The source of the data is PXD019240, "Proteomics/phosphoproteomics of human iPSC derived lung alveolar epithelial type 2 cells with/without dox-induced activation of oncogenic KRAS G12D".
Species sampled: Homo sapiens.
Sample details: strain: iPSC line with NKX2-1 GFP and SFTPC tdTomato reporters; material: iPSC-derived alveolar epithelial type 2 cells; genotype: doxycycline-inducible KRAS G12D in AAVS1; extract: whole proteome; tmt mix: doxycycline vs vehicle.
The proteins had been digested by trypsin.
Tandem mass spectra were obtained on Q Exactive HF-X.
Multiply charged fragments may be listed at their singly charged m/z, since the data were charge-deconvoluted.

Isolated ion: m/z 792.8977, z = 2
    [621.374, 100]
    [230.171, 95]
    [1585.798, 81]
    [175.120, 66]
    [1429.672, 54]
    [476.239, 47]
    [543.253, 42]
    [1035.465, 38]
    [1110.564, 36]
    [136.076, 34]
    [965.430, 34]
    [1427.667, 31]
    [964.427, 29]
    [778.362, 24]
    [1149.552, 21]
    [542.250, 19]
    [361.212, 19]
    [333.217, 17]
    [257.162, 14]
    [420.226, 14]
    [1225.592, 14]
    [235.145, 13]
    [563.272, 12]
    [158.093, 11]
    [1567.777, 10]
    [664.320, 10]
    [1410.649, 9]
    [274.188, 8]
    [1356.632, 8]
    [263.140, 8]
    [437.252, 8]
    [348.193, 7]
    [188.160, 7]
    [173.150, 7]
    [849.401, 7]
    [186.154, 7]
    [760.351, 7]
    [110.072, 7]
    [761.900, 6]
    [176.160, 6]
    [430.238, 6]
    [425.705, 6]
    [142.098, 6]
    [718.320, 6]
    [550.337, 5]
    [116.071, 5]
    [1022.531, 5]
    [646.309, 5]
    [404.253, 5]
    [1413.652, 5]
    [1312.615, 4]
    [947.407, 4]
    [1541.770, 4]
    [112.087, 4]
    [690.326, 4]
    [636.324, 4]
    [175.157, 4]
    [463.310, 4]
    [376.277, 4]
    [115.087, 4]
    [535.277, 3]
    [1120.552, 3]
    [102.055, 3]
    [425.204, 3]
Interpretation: [TMT6plex]-MDSTNADALYVR 0.99
Modified residues: a TMT 6/10/11-plex tag on the N-terminus | Elemental formula: C64[13C]4H110N17[15N]O23S | Monoisotopic mass: 1583.7816 Da | Error: -0.5 ppm | Share of listed intensity explained: 60% | Bond coverage: 11 of 11 | Organism: Homo sapiens | Residues whose order the peaks leave open: none
Explained peaks: 621.374 -> y5 | 230.171 -> intact tag | 175.120 -> y1 | 476.239 -> b2 | 1035.465 -> b8 | 136.076 -> immonium Y | 965.430 -> b7 M+1 | 964.427 -> b7 | 778.362 -> b5 | 361.212 -> b1 | 333.217 -> a1 | 257.162 -> y2-NH3 | 420.226 -> y3-NH3 | 235.145 -> internal YV-CO | 563.272 -> b3 | 158.093 -> y1-NH3 | 664.320 -> b4 | 274.188 -> y2 | 263.140 -> internal YV | 437.252 -> y3 | 348.193 -> internal ALY | 849.401 -> b6 | 760.351 -> b5-H2O | 550.337 -> y4 | 1022.531 -> y9 | 646.309 -> b4-H2O | 947.407 -> b7-NH3 | 112.087 -> immonium R-NH3 | 636.324 -> a4 | 535.277 -> a3